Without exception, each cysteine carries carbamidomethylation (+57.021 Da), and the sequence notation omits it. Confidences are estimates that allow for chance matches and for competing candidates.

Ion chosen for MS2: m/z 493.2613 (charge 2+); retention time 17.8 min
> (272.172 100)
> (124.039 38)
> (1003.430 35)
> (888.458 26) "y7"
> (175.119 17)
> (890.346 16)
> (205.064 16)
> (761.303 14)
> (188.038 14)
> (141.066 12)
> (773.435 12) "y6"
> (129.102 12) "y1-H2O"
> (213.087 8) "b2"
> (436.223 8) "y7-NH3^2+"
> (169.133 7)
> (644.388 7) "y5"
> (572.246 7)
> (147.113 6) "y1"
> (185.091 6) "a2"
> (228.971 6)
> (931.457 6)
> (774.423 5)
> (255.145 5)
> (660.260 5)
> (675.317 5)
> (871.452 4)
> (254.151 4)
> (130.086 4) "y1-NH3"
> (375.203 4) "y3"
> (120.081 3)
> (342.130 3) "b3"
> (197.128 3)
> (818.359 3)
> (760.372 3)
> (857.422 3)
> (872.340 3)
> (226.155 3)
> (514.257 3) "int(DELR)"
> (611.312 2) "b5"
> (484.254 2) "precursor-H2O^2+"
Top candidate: PDELRPMK
Conf.: 99%
Elemental formula: C42H72N12O13S
Precursor error: +1.8 ppm
Share of listed intensity explained: 23%
Backbone bonds with an ion: 5 of 7
Neutral mass: 984.508 Da

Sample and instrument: Experimental condition: organism: Metallosphaera javensis and Candidatus Micrarchaeota ARM-1; material: whole cells; treatment: co-culture with symbiont ARM-1. The sample was digested using trypsin. Acquisition details: instrument Orbitrap Exploris 480, fragmentation HCD.